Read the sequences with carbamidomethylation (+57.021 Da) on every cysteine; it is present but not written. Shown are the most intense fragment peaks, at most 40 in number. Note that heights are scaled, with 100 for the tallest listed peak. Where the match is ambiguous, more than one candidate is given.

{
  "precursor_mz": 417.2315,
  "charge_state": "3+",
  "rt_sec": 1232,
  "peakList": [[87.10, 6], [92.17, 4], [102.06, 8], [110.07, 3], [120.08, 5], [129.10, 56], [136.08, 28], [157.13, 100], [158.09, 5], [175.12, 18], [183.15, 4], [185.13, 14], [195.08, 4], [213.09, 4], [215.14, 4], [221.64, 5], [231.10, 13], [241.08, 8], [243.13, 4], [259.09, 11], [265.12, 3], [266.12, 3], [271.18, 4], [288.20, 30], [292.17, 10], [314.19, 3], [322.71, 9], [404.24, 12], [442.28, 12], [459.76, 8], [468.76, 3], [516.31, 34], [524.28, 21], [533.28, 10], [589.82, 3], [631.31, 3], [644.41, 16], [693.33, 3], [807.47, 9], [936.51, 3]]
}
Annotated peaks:
ion	m/z
y1+	175.12
y2+	288.20
y4+	516.31
y5+	644.41
y5++	322.71
y6+	807.47
y6++	404.24
y7+	936.51
y7++	468.76
y8++	533.28
y9++	589.82
b2+	185.13
y1-NH3+	158.09
y2-NH3+	271.18
y5-NH3++	314.19
y7-H2O++	459.76
y8-H2O++	524.28
a2+	157.13
IE-CO internal	215.14
EE-CO internal	231.10
EE-H2O internal	241.08
IE internal	243.13
EE internal	259.09
YK internal	292.17
imm(E)	102.06
imm(Y)	136.08
Possible identities:
#1 AIEEYKVELR, 99%
Share of listed intensity explained: 77%
Backbone bonds with an ion: 8 of 9
Taxon: Aliivibrio salmonicida
Observed mass: 1248.673 Da

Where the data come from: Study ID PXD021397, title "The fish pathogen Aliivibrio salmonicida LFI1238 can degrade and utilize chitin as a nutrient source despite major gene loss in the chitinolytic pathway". The analysed material came from Aliivibrio salmonicida LFI1238. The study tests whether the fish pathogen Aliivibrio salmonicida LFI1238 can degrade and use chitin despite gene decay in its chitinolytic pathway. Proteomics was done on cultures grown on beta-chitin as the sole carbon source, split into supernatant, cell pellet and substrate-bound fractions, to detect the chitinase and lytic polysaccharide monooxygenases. Recorded for this sample: strain: LFI1238; medium: minimal medium with 1% beta-chitin as sole carbon source; time: mid-exponential phase. Digestion enzyme: trypsin. Spectra were recorded on Q Exactive using HCD fragmentation.